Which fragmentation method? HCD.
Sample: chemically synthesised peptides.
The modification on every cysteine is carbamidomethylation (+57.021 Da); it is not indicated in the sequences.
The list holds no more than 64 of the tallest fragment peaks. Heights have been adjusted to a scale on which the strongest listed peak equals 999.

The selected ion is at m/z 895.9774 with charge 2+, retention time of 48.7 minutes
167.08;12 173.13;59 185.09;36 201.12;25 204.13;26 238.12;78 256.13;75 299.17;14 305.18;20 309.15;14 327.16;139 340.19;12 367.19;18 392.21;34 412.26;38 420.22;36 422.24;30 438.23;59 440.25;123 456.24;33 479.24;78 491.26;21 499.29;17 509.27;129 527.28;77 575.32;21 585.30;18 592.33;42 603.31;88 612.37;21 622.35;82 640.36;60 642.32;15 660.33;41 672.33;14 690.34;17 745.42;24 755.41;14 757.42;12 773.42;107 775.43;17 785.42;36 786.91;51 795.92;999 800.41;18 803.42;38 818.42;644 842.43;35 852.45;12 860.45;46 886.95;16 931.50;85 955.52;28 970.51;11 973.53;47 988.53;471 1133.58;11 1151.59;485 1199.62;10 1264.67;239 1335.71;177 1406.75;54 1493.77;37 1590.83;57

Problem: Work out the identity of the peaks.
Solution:
internal PS-H2O: 167.08
a2+: 173.13
internal PS: 185.09
b2+: 201.12
y2+: 204.13
internal PSA-H2O: 238.12
internal PSA: 256.13
y3+: 305.18
internal PSAA: 327.16
internal IPE: 340.19
b4-H2O+: 367.19
y4+: 392.21
b5-H2O+: 438.23
internal PSAAL: 440.25
b5+: 456.24
y5+: 479.24
a6+: 499.29
b6-H2O+: 509.27
b6+: 527.28
y6+: 592.33
internal PSAALY: 603.31
a7+: 612.37
b7-H2O+: 622.35
b7+: 640.36
a8+: 775.43
b8-H2O+: 785.42
y16-H2O++: 786.91
y16++: 795.92
y8-H2O+: 800.41
b8+: 803.42
y8+: 818.42
b9-H2O+: 842.43
y17++: 852.45
b9+: 860.45
y9+: 931.50
b10-H2O+: 955.52
y10-H2O+: 970.51
b10+: 973.53
y10+: 988.53
y11-H2O+: 1133.58
y11+: 1151.59
b12+: 1199.62
y12+: 1264.67
y13+: 1335.71
y14+: 1406.75
y15+: 1493.77
y16+: 1590.83

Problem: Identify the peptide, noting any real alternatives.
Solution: SLPSAALYGIPEISSTGK
Confidence in the match: very strong

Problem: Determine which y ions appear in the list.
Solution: y2, y3, y4, y5, y6, y8, y9, y10, y11, y12, y13, y14, y15, y16 and y17.